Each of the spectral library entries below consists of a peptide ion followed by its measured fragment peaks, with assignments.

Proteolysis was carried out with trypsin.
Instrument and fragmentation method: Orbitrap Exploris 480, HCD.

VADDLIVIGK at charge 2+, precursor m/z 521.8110
MZ = 143.117, ab = 100, assignment = a2
MZ = 165.784, ab = 11
MZ = 171.112, ab = 77, assignment = b2
MZ = 204.132, ab = 42, assignment = y2
MZ = 253.972, ab = 9
MZ = 266.375, ab = 9
MZ = 286.137, ab = 11, assignment = b3
MZ = 293.249, ab = 8
MZ = 302.100, ab = 10
MZ = 317.214, ab = 55, assignment = y3
MZ = 344.141, ab = 19, assignment = int. DDL
MZ = 387.758, ab = 9
MZ = 415.175, ab = 14
MZ = 416.284, ab = 43, assignment = y4
MZ = 448.252, ab = 10
MZ = 457.228, ab = 25, assignment = int. DDLI
MZ = 528.289, ab = 9
MZ = 529.366, ab = 20, assignment = y5
MZ = 556.299, ab = 23
MZ = 627.329, ab = 17, assignment = b6
MZ = 642.458, ab = 17, assignment = y6
MZ = 757.474, ab = 15, assignment = y7
MZ = 872.505, ab = 79, assignment = y8
MZ = 943.539, ab = 70, assignment = y9
Match confidence: 99%

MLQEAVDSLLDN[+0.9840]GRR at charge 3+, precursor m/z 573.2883
MZ = 120.081, ab = 12
MZ = 129.101, ab = 9
MZ = 136.075, ab = 13
MZ = 169.133, ab = 6
MZ = 171.148, ab = 6
MZ = 172.115, ab = 20
MZ = 175.117, ab = 42, assignment = y1
MZ = 194.623, ab = 8, assignment = y3²⁺
MZ = 201.123, ab = 7, assignment = int. SL
MZ = 213.086, ab = 8
MZ = 217.135, ab = 100, assignment = a2
MZ = 230.115, ab = 5
MZ = 235.081, ab = 7
MZ = 241.080, ab = 9
MZ = 245.130, ab = 26, assignment = b2
MZ = 252.107, ab = 10
MZ = 252.137, ab = 8, assignment = y4²⁺
MZ = 271.176, ab = 6
MZ = 286.139, ab = 7, assignment = int. AVD
MZ = 312.118, ab = 6
MZ = 351.866, ab = 6
MZ = 373.184, ab = 7, assignment = b3
MZ = 388.223, ab = 18
MZ = 418.221, ab = 16
MZ = 466.249, ab = 47, assignment = y8²⁺
MZ = 485.261, ab = 8
MZ = 485.907, ab = 12
MZ = 486.247, ab = 19
MZ = 503.270, ab = 8, assignment = y4
MZ = 523.761, ab = 30, assignment = y9²⁺
MZ = 527.283, ab = 7
MZ = 531.302, ab = 14
MZ = 556.344, ab = 6
MZ = 571.254, ab = 6
MZ = 608.813, ab = 41, assignment = y11²⁺
MZ = 610.306, ab = 7
MZ = 664.332, ab = 16, assignment = y12-H2O²⁺
MZ = 673.334, ab = 62, assignment = y12²⁺
MZ = 678.375, ab = 7
MZ = 719.354, ab = 7
MZ = 728.367, ab = 12
MZ = 728.851, ab = 54, assignment = y13-NH3²⁺
MZ = 737.362, ab = 65, assignment = y13²⁺
MZ = 775.424, ab = 39
MZ = 776.391, ab = 7
MZ = 793.909, ab = 24, assignment = y14²⁺
MZ = 799.393, ab = 8
MZ = 889.473, ab = 16
MZ = 946.498, ab = 9
MZ = 1029.501, ab = 7
Match confidence: 98%

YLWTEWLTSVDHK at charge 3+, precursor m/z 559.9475
MZ = 130.064, ab = 18
MZ = 136.075, ab = 100, assignment = Y immonium
MZ = 146.984, ab = 8
MZ = 159.090, ab = 54, assignment = W immonium
MZ = 175.119, ab = 9
MZ = 249.158, ab = 65, assignment = a2
MZ = 277.153, ab = 14, assignment = b2
MZ = 284.170, ab = 23, assignment = y2
MZ = 288.134, ab = 11, assignment = int. WT
MZ = 300.167, ab = 10, assignment = int. LW
MZ = 362.179, ab = 8
MZ = 417.176, ab = 10, assignment = int. WTE
MZ = 558.251, ab = 9
MZ = 585.292, ab = 15, assignment = y5
MZ = 686.345, ab = 49, assignment = y6
MZ = 693.321, ab = 9, assignment = b5
MZ = 799.427, ab = 17, assignment = y7
MZ = 894.368, ab = 10
MZ = 985.517, ab = 12, assignment = y8
MZ = 1114.542, ab = 19, assignment = y9
MZ = 1216.580, ab = 9
MZ = 1380.010, ab = 11
Match confidence: 99%